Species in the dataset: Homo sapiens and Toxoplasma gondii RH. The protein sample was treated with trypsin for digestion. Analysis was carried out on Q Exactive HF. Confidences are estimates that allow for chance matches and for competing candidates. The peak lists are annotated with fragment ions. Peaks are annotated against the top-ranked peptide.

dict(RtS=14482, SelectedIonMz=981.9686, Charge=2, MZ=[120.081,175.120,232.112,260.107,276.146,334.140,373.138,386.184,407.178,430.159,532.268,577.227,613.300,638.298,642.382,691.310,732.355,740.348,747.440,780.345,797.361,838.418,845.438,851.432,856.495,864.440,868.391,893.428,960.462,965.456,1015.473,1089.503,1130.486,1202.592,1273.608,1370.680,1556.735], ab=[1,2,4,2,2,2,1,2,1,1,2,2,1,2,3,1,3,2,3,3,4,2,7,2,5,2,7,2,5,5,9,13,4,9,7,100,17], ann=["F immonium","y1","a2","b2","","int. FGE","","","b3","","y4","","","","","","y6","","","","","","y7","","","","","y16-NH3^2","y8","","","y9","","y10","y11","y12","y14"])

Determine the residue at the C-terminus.
Arginine (R)

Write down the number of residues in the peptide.
Its length is 17 residues.

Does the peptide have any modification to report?
Yes, record carbamidomethylation on C1.

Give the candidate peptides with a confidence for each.
C(cam)VFGEPAIEDLAELEDR
Assignment confidence: 90%
Runners-up: none close

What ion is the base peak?
The peak at m/z 1370.680 is the ion y12, which here means the last 12 residues (PAIEDLAELEDR), charge 1+.